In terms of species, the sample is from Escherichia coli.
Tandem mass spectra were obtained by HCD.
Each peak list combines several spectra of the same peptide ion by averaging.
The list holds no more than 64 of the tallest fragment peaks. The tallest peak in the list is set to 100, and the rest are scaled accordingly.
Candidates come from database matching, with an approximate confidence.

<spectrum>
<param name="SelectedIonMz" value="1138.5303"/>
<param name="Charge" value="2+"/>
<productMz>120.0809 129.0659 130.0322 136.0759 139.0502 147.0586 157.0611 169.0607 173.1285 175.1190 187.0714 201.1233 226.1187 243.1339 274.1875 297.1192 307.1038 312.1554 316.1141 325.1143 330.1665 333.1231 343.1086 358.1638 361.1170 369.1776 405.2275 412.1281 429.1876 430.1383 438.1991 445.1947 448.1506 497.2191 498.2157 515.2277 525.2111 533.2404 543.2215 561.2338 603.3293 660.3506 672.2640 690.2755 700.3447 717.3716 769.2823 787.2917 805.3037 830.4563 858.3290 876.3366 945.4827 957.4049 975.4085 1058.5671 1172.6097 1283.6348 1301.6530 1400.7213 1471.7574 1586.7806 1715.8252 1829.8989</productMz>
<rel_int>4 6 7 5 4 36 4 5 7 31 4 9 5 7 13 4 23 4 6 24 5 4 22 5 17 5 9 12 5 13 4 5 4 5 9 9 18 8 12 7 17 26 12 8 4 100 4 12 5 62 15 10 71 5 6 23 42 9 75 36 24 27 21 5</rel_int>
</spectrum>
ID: EGC(pam)SLEDAVENIDIGGPTMVR
Match confidence: confident
Other possibilities: -
Monoisotopic mass: 2275.0460 Da
Share of listed intensity explained: 80%
Bond coverage: 18 of 20
Protein match: Bifunctional purine biosynthesis protein PurH (purH, P15639)
Protein's organism: Escherichia coli
Residues whose order the peaks leave open: E1-G2, P17-T18
Fragment ions: 169.0607 b_2-H2O; 173.1285 int(SL-CO); 175.1190 y_1; 187.0714 b_2; 201.1233 int(SL); 243.1339 int(LE); 274.1875 y_2; 312.1554 int(SLE-H2O); 316.1141 int(EDA); 330.1665 int(SLE); 333.1231 a_3; 343.1086 b_3-H2O; 358.1638 int(LED); 361.1170 b_3; 405.2275 y_3; 430.1383 b_4-H2O; 445.1947 int(SLED); 448.1506 b_4; 533.2404 a_5; 543.2215 b_5-H2O; 561.2338 b_5; 603.3293 y_5; 660.3506 y_6; 672.2640 b_6-H2O; 690.2755 b_6; 700.3447 y_7-NH3; 717.3716 y_7; 787.2917 b_7-H2O; 805.3037 b_7; 830.4563 y_8; 858.3290 b_8-H2O; 876.3366 b_8; 945.4827 y_9; 957.4049 b_9-H2O; 975.4085 b_9; 1058.5671 y_10; 1172.6097 y_11; 1283.6348 y_12-H2O; 1301.6530 y_12; 1400.7213 y_13; 1471.7574 y_14; 1586.7806 y_15; 1715.8252 y_16